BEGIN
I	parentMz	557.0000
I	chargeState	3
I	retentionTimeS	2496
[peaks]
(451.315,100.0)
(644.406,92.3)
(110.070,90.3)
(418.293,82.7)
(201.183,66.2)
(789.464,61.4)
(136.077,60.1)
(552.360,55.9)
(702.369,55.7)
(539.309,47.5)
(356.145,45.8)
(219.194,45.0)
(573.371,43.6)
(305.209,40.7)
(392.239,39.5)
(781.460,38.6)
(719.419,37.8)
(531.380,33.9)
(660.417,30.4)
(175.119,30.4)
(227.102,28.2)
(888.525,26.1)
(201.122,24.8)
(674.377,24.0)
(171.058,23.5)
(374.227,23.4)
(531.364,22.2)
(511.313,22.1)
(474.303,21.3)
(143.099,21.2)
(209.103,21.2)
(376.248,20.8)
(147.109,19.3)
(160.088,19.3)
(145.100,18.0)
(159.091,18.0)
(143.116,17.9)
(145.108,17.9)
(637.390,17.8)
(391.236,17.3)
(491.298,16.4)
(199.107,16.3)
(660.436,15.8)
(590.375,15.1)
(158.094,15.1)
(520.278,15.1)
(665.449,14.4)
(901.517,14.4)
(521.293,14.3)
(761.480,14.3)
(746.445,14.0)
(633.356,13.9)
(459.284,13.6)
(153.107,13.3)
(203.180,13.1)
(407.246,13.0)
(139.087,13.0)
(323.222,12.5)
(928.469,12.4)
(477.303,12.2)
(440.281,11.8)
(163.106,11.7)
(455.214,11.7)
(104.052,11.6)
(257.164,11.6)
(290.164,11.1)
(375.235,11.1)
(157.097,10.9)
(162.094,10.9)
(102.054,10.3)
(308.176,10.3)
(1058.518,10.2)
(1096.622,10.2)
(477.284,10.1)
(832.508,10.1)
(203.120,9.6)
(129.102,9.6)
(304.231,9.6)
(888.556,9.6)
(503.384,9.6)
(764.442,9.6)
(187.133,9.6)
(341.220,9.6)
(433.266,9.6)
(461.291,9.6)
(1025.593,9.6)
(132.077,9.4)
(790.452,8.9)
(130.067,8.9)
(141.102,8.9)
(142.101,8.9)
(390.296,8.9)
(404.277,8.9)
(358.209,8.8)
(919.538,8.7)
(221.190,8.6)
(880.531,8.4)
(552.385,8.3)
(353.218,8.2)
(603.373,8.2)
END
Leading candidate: (+304.21)-LIEEVHAVVTVR
How sure: 99%
Chemical formula: C68[13C]7H129N20[15N]O21
Monoisotopic mass: 1667.9877 Da
Mass error: -5.7 ppm
Intensity explained: 33%
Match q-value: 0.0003
From protein: AP-2 complex subunit sigma (Ap2s1, P62743)
Protein positions: 31-42
Taxon: Mus musculus
Residues whose order the peaks leave open: T10-V11
Peak identities: 175.119 y1, 375.235 y3, 474.303 y4, 573.371 y5, 644.406 y6, 781.460 y7, 391.236 y7++, 880.531 y8, 418.293 b1, 531.380 b2, 660.417 b3, 789.464 b4, 888.525 b5, 1025.593 b6, 1096.622 b7, 158.094 y1-NH3, 257.164 y2-NH3, 358.209 y3-NH3, 764.442 y7-NH3, 390.296 a1, 503.384 a2, 102.054 immonium E, 110.070 immonium H, 305.209 intact tag

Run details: Species: Mus musculus. An isogenic pair of normal and Ras-transformed NIH-3T3 mouse fibroblasts was used to test how three chemically different Hsp90 inhibitors (geldanamycin, PU-H71, pochoxime A) change the proteome, and whether transformed cells are more sensitive. Cells were treated at IC25 doses or with DMSO for 24 h, and the eight conditions were multiplexed with iTRAQ 8-plex in three biological experiments, each fractionated before LC-MS/MS. The sample: material: cultured fibroblast cells; time: 24 h treatment; medium: DMEM with 10% fetal bovine serum; mixed in run: normal NIH-3T3 and Ras-transformed NIH-3T3 cells treated with vehicle (DMSO), geldanamycin, PU-H71 or pochoxime A. For digestion, trypsin was used. Data were collected on TripleTOF 5600.